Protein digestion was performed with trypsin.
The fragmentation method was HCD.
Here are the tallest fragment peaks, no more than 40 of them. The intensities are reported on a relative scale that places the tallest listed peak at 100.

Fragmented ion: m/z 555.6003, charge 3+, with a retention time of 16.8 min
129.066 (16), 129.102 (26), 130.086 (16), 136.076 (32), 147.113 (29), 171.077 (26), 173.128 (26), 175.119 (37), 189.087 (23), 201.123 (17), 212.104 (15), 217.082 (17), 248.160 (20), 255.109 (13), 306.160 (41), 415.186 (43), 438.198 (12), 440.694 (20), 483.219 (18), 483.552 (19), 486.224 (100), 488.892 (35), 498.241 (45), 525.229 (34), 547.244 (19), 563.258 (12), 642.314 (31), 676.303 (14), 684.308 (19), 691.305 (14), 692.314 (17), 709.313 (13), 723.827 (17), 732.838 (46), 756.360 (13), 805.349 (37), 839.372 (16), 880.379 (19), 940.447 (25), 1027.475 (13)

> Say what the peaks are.
mz,ion
173.128,a2
175.119,y1
201.123,b2
415.186,y3
438.198,internal PPNE
486.224,y4
488.892,y14+++
525.229,internal PPNES
642.314,y6
684.308,y13++
723.827,y14-H2O++
732.838,y14++
756.360,y7
940.447,y9
1027.475,y10

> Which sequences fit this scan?
VTPPNESPSNGVAHCR
Confidence in the match: 99%